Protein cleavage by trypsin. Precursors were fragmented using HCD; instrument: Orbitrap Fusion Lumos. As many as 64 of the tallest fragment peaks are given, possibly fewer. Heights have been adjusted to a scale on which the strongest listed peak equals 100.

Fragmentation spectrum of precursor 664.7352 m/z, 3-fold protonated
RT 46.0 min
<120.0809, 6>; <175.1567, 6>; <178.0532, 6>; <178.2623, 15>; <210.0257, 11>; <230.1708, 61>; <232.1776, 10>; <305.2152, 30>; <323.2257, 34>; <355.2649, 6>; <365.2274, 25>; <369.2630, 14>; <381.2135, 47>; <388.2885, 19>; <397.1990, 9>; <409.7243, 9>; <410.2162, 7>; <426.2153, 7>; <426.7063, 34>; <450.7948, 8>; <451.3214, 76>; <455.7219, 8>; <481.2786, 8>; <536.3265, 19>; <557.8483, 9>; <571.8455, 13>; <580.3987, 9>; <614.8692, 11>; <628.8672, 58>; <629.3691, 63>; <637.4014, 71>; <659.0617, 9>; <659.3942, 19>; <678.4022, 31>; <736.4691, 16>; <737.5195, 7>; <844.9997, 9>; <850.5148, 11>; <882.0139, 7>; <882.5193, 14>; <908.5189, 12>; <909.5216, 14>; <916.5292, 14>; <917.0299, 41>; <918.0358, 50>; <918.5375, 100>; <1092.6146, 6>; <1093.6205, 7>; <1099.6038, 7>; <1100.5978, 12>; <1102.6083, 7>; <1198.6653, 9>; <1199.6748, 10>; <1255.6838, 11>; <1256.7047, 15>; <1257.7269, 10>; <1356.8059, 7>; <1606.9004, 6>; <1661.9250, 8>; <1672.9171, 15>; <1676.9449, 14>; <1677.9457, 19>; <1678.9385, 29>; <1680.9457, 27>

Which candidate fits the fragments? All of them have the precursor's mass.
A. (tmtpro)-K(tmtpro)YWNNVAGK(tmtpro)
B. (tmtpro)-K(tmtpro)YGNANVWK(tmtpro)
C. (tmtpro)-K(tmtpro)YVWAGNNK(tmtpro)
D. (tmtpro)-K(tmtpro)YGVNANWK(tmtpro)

Option B, (tmtpro)-K(tmtpro)YGNANVWK(tmtpro). How many b and y ions does each candidate match? 6 for A, 13 for B, 6 for C and 8 for D.

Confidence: 99%
Matched peaks:
451.3214,y(1)
637.4014,y(2)
629.3691,b(6) 2+ isotope
628.8672,b(6) 2+
678.4022,b(7) 2+
305.2152,whole tag
536.3265,b(4) 2+
659.3942,prec-NH3 3+ isotope
736.4691,y(3)
369.2630,b(1) 2+
571.8455,b(5) 2+
1255.6838,y(8)
850.5148,y(4)
659.0617,prec-NH3 3+
450.7948,b(2) 2+
1093.6205,y(7) isotope
737.5195,b(1)
1092.6146,y(7)